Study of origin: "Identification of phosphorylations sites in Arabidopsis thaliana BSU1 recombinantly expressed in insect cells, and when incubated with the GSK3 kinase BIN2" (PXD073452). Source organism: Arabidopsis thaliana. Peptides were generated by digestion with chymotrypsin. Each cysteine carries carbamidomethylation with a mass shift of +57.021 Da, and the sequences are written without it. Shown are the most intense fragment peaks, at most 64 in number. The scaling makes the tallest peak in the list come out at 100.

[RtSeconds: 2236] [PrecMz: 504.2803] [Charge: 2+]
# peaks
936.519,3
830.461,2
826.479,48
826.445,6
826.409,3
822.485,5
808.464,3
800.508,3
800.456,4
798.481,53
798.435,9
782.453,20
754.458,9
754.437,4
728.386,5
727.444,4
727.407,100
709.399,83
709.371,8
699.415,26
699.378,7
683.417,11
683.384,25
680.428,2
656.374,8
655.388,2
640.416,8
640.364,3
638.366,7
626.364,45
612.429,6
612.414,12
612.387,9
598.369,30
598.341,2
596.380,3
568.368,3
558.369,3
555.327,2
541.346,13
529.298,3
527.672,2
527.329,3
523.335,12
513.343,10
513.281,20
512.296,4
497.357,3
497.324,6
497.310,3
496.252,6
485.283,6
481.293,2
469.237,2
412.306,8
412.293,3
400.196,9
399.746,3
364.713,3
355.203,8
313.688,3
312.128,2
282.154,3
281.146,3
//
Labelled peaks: 281.146 (y2 +VY); 400.196 (b3 +NER); 513.281 (b4 +L); 626.364 (b5 +I); 313.688 (b5++); 727.407 (b6 +T); 826.479 (b7 +V); 496.252 (b4-NH3); 709.399 (b6-H2O); 355.203 (b6-H2O++); 808.464 (b7-H2O); 485.283 (a4); 598.369 (a5); 699.415 (a6); 798.481 (a7)
Match: NERLITVY
Confidence in the match: high
Mods: none | Chemical formula: C45H74N12O14 | Calculated mass: 1006.5447 Da | Error: +1.3 ppm | Order not shown by the fragments: N1-R3